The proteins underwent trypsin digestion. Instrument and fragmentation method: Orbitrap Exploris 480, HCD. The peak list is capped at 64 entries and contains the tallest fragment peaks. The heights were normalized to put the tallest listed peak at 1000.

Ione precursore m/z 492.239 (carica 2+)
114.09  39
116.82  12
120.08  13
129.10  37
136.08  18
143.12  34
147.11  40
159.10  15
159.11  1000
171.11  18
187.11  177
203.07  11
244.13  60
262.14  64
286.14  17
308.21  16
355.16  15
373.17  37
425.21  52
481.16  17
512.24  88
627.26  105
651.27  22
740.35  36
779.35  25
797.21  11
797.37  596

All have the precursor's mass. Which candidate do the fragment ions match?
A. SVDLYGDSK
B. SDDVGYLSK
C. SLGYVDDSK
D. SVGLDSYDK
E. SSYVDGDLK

Best fit: D
Looking at matched b and y ions, we get 3 for A, 2 for B, 1 for C, 9 for D and 1 for E.

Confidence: very high, 99%
Assigned peaks: 159.11 a2+ | 797.37 y7+ | 187.11 b2+ | 627.26 y5+ | 512.24 y4+ | 262.14 y2+ | 244.13 b3+ | 425.21 y3+ | 147.11 y1+ | 129.10 y1-H2O+ | 373.17 GLDS internal | 740.35 y6+ | 143.12 GL-CO internal | 779.35 y7-H2O+ | 171.11 GL internal | 136.08 immonium Y | 286.14 GLD internal | 481.16 DSYD internal | 203.07 DS internal